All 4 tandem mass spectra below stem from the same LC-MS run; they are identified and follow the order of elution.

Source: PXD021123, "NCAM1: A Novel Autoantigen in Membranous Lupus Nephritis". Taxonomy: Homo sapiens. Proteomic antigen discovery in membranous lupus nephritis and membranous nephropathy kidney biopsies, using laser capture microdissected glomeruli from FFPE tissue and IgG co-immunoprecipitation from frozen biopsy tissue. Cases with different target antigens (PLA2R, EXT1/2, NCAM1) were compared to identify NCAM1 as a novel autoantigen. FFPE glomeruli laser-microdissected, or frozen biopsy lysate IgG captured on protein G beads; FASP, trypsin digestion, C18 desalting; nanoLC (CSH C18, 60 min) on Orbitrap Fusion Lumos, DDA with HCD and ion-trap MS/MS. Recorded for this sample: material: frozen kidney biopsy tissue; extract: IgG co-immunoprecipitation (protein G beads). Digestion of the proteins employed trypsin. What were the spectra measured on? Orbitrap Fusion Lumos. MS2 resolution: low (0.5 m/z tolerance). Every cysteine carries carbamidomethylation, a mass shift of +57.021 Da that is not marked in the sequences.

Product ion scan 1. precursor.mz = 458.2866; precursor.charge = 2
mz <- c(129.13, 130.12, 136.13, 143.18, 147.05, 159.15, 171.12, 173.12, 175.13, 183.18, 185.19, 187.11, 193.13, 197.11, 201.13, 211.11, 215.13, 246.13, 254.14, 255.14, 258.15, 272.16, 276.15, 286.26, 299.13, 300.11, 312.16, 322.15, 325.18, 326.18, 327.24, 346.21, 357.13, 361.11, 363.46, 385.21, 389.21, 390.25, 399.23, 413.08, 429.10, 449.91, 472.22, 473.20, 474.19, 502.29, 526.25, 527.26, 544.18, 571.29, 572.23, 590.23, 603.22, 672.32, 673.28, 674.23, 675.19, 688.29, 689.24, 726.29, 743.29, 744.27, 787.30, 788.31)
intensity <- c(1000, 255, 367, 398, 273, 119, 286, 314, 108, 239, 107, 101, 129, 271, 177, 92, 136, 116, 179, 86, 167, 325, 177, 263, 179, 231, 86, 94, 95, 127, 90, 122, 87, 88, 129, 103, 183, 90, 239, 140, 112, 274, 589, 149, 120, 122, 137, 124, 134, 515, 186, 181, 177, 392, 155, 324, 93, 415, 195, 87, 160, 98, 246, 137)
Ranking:
  KVWLIEK, 0.99
Chemical formula: C45H74N10O10
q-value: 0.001
Residues whose order the peaks leave open: none
Interpreted peaks: y1 +K 147.05, y2 +E 276.15, y3 +I 389.21, y4 +L 502.29, y5 +W 688.29, y6 +V 787.30, y1-H2O 129.13, b2-NH3 211.11, imm. W 159.15, y5 isotope 689.24, y6 isotope 788.31

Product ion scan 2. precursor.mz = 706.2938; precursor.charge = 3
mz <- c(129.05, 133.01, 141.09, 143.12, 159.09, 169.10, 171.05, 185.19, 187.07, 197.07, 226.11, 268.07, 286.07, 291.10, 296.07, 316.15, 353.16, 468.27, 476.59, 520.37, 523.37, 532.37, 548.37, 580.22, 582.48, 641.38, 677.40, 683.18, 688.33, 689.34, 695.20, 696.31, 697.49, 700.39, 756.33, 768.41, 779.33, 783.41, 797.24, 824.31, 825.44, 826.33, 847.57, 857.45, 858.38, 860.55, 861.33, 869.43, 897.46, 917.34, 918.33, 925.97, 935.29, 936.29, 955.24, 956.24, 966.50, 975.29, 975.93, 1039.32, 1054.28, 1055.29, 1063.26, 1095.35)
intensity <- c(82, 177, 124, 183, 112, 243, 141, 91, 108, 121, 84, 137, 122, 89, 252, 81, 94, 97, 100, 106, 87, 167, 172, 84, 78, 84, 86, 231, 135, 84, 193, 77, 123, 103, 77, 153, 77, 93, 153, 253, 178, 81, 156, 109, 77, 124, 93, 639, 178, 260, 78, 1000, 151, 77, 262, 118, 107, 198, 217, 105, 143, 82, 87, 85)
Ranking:
  CYTQSHSAQVMEDFEER, 0.90
Chemical formula: C87H129N25O33S2
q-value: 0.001
Residues whose order the peaks leave open: C1-Y2, T3-A8, F14-R17
Interpreted peaks: y4 580.22, y5 +D 695.20, y6 +E 824.31, y7 +M 955.24, y8 +V 1054.28, y15++ 897.46, b8 935.29, b8++ 468.27, b9 +Q 1063.26, b9++ 532.37, y2-H2O 286.07, y9-H2O++ 582.48, a1 133.01, a2 296.07, p-H2O+++ 700.39, y5 isotope 696.31, b8 isotope 936.29, y7 isotope 956.24, y8 isotope 1055.29

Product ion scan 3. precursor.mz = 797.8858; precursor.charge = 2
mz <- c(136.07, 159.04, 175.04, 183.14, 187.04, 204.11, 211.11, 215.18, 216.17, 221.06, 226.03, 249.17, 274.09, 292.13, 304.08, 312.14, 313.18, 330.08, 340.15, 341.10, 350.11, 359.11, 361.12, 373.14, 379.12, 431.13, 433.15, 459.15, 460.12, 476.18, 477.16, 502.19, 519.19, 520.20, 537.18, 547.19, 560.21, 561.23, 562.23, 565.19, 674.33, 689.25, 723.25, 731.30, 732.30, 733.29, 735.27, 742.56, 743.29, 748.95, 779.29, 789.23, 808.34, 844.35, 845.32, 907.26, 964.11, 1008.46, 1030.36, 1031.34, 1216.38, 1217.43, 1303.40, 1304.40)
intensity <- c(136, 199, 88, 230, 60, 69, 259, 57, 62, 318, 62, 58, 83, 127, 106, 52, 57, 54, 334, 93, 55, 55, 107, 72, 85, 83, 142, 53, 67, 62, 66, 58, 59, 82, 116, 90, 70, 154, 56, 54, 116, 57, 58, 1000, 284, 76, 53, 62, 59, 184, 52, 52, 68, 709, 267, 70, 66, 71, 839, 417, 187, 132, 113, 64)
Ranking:
  YGASWWIGLQEER, 0.99
Chemical formula: C74H103N19O21
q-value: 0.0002
Residues whose order the peaks leave open: Y1-G2
Interpreted peaks: y1 +R 175.04, y2 +E 304.08, y3 +E 433.15, y4 +Q 561.23, y5 +L 674.33, y6 +G 731.30, y7 +I 844.35, y8 +W 1030.36, b2 +YG 221.06, b3 +A 292.13, b4 +S 379.12, b5 +W 565.19, b3-H2O 274.09, b4-H2O 361.12, b5-H2O 547.19, a5 537.18, a6 723.25, imm. W 159.04, y4 isotope 562.23, y6 isotope 732.30, y7 isotope 845.32, y8 isotope 1031.34

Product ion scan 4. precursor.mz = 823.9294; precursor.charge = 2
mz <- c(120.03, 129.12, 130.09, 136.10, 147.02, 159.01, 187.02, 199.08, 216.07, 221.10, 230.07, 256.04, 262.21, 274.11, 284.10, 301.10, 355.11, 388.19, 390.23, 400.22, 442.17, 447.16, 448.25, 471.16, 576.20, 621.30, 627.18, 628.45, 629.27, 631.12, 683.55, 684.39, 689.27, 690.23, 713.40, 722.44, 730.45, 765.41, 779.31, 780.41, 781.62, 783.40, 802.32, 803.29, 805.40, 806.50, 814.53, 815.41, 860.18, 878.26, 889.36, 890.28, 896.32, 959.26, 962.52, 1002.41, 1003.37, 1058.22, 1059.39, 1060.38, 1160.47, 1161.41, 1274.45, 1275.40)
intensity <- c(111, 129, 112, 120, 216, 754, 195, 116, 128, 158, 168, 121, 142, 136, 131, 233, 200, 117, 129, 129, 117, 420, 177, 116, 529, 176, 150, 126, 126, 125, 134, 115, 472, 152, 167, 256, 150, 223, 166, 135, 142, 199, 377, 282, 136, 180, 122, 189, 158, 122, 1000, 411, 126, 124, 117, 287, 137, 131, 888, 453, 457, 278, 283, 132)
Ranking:
  VSWNTGLSLLEGQSR, 0.99
Chemical formula: C71H115N21O24
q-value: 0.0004
Residues whose order the peaks leave open: V1-S2, Q13-R15
Interpreted peaks: y3 +QSR 390.23, y4 +G 447.16, y5 +E 576.20, y6 +L 689.27, y7 +L 802.32, y8 +S 889.36, y9 +L 1002.41, y10 +G 1059.39, y11 +T 1160.47, y12 +N 1274.45, b2 +VS 187.02, b3-H2O 355.11, b6-H2O 627.18, y6 isotope 690.23, y8 isotope 890.28, y9 isotope 1003.37, y10 isotope 1060.38, y11 isotope 1161.41, y12 isotope 1275.40